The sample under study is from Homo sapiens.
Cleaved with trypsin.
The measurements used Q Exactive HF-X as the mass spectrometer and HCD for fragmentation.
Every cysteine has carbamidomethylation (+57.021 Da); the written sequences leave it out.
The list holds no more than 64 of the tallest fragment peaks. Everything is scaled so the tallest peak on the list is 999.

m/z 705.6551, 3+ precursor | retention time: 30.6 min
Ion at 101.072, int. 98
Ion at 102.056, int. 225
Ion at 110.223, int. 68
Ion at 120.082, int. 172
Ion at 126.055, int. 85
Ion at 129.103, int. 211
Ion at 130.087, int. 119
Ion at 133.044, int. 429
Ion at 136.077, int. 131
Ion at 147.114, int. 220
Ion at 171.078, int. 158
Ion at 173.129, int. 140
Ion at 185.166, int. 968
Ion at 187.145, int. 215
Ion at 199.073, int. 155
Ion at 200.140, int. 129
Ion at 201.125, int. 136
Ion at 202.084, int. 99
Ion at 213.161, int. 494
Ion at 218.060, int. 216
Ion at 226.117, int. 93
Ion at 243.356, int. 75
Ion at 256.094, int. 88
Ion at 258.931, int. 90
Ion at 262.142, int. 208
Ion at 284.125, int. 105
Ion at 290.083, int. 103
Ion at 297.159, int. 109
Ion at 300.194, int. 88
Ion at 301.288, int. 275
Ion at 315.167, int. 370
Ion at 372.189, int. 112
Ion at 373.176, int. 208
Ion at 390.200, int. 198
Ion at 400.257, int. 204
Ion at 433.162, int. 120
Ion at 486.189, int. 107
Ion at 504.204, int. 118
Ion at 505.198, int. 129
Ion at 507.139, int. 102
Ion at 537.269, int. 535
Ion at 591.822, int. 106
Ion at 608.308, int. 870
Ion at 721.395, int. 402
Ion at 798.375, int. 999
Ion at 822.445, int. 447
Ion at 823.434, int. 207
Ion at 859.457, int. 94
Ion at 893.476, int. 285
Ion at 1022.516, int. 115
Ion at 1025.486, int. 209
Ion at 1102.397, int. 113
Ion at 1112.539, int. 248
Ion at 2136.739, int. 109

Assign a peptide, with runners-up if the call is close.
LVSTEDACGCEATLAFQDK (confident)

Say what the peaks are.
147.114 y1 | 262.142 y2 | 390.200 y3 | 537.269 y4 | 608.308 y5 | 721.395 y6 | 822.445 y7 | 893.476 y8 | 1022.516 y9 | 213.161 b2 | 300.194 b3 | 129.103 y1-H2O | 130.087 y1-NH3 | 372.189 y3-H2O | 373.176 y3-NH3 | 185.166 a2 | 218.060 int. CG | 290.083 int. CE | 433.162 int. STED | 507.139 int. CGCE | 101.072 imm. Q | 102.056 imm. E | 120.082 imm. F | 133.044 imm. C(cam)

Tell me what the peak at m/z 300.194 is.
The annotation at m/z 300.194 is b3, which stands for the first 3 residues (LVS), charge 1+.

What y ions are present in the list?
y1, y2, y3, y4, y5, y6, y7, y8 and y9.